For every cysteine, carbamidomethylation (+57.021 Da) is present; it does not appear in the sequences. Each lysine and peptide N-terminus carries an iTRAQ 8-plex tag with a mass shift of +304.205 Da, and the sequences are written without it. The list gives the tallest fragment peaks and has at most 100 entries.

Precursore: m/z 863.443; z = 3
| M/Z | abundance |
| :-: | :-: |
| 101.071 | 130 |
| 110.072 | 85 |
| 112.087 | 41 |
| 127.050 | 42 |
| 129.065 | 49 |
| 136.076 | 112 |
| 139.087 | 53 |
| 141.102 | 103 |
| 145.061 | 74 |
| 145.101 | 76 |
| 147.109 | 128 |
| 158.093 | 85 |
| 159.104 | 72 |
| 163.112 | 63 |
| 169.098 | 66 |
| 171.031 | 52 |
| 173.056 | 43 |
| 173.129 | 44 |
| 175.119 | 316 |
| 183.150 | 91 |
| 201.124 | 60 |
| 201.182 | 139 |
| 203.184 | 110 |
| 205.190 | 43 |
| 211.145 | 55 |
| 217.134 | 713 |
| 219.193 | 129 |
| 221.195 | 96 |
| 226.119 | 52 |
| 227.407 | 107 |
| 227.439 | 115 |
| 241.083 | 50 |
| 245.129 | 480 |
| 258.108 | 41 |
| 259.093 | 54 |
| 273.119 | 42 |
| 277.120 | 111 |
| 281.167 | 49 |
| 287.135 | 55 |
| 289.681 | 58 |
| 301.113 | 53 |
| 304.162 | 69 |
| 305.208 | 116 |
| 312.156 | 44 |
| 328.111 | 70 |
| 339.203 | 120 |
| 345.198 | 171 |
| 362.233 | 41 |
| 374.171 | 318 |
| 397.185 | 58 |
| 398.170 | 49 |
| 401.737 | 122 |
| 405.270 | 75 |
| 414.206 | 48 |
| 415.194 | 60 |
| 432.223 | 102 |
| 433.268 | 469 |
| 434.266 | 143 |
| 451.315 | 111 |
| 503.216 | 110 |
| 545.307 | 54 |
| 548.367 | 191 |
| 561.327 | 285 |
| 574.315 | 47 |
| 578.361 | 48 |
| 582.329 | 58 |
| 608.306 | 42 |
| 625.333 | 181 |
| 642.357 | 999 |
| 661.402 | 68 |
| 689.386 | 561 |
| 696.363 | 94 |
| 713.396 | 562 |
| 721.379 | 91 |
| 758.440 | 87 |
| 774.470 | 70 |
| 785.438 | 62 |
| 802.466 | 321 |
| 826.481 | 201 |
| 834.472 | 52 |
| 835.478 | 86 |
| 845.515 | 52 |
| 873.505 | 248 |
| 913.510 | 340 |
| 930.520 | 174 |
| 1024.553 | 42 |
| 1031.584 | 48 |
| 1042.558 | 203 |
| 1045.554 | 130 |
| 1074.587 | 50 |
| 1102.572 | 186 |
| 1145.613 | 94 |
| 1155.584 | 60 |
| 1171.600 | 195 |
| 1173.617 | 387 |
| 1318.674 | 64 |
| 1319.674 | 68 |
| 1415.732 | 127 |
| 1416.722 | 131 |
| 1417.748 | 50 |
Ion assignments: y1 175.12, y2 304.16, y3 432.22, y4 545.31, y5 642.36, y6 713.40, y7 826.48, y8 913.51, y9 1042.56, y10 1171.60, y11 1318.67, y12 1415.73, b1 433.27, b2 561.33, b3 689.39, b4 802.47, b5 873.51, b6 930.52, b7 1045.55, b8 1102.57, b9 1173.62, b11 1417.75, y1-NH3 158.09, y2-NH3 287.14, y3-H2O 414.21, y3-NH3 415.19, y5-NH3 625.33, y6-NH3 696.36, y9-H2O 1024.55, b4-NH3 785.44, b9-H2O 1155.58, a1 405.27, a3 661.40, a5 845.52, a8 1074.59, int(AG) 129.07, int(AP-CO) 141.10, int(GN(deam)-CO) 145.06, int(AP) 169.10, int(GN(deam)) 173.06, int(SL-CO) 173.13, int(PL-CO) 183.15, int(SL) 201.12, int(PL) 211.15, int(PF-CO) 217.13, int(GAP) 226.12, int(EE-H2O) 241.08, int(PF) 245.13, int(QE) 258.11, int(EE) 259.09, int(FE) 277.12, int(AGN(deam)G) 301.11, int(PLQ) 339.20, int(PFE) 374.17, int(PFEE) 503.22, Imm-Q 101.07, Imm-R-NH3 112.09, y11 isotope 1319.67
Sequences that fit:
1) QQQLAGN(deam)GAPFEESLAPLQER | confident, 99%
Bond coverage: 20 of 20
Protein's organism: Capra hircus
Precursor neutral mass: 2587.307 Da
Residues the ladder does not order: none

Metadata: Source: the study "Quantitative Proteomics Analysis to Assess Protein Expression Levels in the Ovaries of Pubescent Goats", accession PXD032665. Species: Capra hircus. The peptides result from digestion with trypsin. Measured on Q Exactive HF.